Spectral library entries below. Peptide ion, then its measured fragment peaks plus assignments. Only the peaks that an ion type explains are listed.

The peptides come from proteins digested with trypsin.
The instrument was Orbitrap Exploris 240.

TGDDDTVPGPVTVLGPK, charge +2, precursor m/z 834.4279
201.123 29 internal TV
274.103 31 b3
314.098 30 internal DDT-H2O
332.108 21 internal DDT
351.202 26 internal VPGP
371.119 19 b4-H2O
389.130 55 b4
403.109 39 internal GDDD
414.272 52 y4
452.250 16 internal PGPVT
482.795 22 y10++
486.145 54 b5-H2O
504.157 80 b5
513.341 22 y5
551.320 42 internal PGPVTV
587.194 108 b6-H2O
605.204 75 b6
614.387 32 y6
676.279 26 a7
686.261 75 b7-H2O
704.273 27 b7
810.512 33 y8
867.531 43 y9
964.582 999 y10
1063.654 40 y11
1164.703 21 y12
Confidence: firm